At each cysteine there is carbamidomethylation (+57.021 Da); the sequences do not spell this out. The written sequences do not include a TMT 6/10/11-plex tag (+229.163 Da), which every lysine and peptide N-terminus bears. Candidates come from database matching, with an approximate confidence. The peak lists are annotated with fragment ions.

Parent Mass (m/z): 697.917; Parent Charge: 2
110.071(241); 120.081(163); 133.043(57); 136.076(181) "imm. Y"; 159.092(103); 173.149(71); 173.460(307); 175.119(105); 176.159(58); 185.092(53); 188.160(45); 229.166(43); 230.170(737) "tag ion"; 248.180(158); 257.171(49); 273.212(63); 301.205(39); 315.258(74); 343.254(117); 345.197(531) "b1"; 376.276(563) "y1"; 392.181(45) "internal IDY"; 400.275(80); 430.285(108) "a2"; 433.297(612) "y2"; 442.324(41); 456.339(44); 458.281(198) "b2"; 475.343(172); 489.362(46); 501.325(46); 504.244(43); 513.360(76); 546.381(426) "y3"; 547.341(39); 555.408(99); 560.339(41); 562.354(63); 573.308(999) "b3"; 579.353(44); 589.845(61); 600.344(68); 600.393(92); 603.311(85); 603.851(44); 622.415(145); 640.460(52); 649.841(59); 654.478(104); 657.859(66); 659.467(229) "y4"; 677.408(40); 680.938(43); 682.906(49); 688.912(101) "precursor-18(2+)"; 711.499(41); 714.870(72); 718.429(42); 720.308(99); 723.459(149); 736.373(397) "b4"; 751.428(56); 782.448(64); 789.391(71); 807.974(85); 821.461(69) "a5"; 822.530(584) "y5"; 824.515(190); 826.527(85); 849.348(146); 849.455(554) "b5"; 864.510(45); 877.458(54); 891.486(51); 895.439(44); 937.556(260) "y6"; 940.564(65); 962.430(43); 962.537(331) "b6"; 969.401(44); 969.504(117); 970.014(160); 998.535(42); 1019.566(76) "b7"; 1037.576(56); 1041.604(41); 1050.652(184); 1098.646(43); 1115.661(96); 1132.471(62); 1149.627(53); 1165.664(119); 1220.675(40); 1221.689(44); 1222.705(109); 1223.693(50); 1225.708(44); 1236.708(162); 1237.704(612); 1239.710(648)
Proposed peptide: DIDYLIGK (confident, 99%)
Modifications: only the fixed ones
Chemical formula: C59[13C]8H109N11[15N]2O18
Theoretical neutral mass: 1393.8223 Da
Matched intensity: 48%
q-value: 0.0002
Protein: E3 ubiquitin-protein ligase TRIM36 (TRIM36, Q9NQ86)
Location: 263-270
Neutral mass: 1393.819 Da

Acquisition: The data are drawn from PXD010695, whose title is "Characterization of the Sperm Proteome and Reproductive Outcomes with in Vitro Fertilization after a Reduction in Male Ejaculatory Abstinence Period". Source organism: Homo sapiens. Sample conditions: material: sperm from semen; clinical group: normal. The digest was prepared with trypsin. For these measurements the instrument was Orbitrap Fusion and fragmentation was done by HCD.